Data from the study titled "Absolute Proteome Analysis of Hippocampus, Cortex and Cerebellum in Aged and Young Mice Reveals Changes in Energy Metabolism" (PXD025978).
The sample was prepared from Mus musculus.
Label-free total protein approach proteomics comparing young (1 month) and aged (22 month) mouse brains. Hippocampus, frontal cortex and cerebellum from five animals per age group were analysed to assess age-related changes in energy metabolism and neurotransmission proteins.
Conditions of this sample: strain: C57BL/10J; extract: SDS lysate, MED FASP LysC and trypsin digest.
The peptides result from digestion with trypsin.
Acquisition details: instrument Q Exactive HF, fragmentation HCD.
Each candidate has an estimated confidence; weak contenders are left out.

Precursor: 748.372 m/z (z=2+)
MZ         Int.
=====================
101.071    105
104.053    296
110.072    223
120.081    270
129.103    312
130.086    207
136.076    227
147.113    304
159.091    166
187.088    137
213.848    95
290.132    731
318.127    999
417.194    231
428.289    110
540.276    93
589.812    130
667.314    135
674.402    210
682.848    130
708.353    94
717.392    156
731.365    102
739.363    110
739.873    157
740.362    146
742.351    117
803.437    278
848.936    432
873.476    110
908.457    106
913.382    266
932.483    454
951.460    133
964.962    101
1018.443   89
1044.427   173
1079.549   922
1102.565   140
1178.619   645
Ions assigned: 147.113 is y1, 674.402 is y6, 803.437 is y7, 932.483 is y8, 1079.549 is y9, 540.276 is y9^2, 1178.619 is y10, 589.812 is y10^2, 682.848 is y11^2, 318.127 is b2, 417.194 is b3, 129.103 is y1-18, 130.086 is y1-17, 290.132 is a2, 739.363 is precursor-18^2, 104.053 is M immonium, 120.081 is F immonium, 159.091 is W immonium
Matches:
- MWVFEETVNGRK (99%)
Molecular formula: C67H102N18O19S
Calculated mass: 1494.7289 Da
Bonds covered: 7 of 11
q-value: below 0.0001
Protein match: Glycerol-3-phosphate dehydrogenase 1-like protein (Gpd1l, Q3ULJ0)
Position in protein: 40-51
Order taken from the database: T7-R11